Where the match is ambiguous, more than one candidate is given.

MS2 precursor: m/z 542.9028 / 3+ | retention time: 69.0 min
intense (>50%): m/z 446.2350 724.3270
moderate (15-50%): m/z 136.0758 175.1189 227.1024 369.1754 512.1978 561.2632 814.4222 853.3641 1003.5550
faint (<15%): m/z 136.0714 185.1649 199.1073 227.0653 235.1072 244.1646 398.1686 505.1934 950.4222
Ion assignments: y1 +R (175.1189), y4 +GVD (446.2350), y5 +D (561.2632), y6 +Y (724.3270), y7 +E (853.3641), y8 +P (950.4222), b2-18 (227.0653), b5-18 (512.1978), internal PE-28 (199.1073), internal PE (227.1024), internal PEYD (505.1934), imm(Y) (136.0758)
Peptide: EDGLDFPEYDGVDR (prob. 90%)
Molecular formula: C70H99N17O28 | Share of listed intensity explained: 74% | Bond coverage: 6 of 13 | Taxon: Mus musculus | Specificity: one end was not made by the enzyme

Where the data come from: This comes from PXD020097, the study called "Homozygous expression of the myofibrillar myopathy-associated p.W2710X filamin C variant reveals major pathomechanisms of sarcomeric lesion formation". The sample was sourced from Mus musculus. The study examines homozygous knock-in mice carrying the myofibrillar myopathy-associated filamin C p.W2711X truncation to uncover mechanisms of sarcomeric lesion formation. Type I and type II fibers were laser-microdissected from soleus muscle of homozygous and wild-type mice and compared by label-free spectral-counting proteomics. Laser microdissection of type I and II soleus fiber sarcoplasm; formic acid lysis, reduction/alkylation, tryptic digestion; ~200 ng peptides on UltiMate 3000 nano LC coupled to Q Exactive, label-free DDA; Mascot search, spectral counting. Digestion of the proteins employed trypsin. Spectra were acquired on Q Exactive.